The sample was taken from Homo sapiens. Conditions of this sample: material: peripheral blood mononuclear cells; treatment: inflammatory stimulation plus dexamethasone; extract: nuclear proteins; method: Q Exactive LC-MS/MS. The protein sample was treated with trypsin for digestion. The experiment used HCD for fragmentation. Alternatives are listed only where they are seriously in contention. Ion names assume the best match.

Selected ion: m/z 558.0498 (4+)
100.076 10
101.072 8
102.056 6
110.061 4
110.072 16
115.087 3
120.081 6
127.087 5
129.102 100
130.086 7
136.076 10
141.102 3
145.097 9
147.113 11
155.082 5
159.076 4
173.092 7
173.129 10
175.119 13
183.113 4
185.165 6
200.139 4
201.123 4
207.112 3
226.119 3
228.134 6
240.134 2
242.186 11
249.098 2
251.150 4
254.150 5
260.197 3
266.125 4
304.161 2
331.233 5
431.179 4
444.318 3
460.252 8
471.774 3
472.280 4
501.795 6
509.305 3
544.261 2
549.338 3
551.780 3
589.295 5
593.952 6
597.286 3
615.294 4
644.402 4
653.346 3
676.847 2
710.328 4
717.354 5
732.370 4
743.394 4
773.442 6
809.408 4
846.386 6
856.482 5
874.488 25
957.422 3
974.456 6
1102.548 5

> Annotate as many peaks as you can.
y1+ at 175.12; y2+ at 304.16; y4+ at 460.25; y5+ at 589.30; y6+ at 717.35; y8+ at 974.46; y9+ at 1102.55; y9++ at 551.78; y11++ at 676.85; y13++ at 809.41; y16+++ at 653.35; b2+ at 173.09; y8-NH3+ at 957.42; y12-NH3++ at 732.37; b2-H2O+ at 155.08; b3-H2O+ at 254.15; a2+ at 145.10; Q immonium at 101.07; E immonium at 102.06; H immonium at 110.07

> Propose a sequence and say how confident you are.
ATVLNLHQHLKQEQEGVER - almost certain, 99%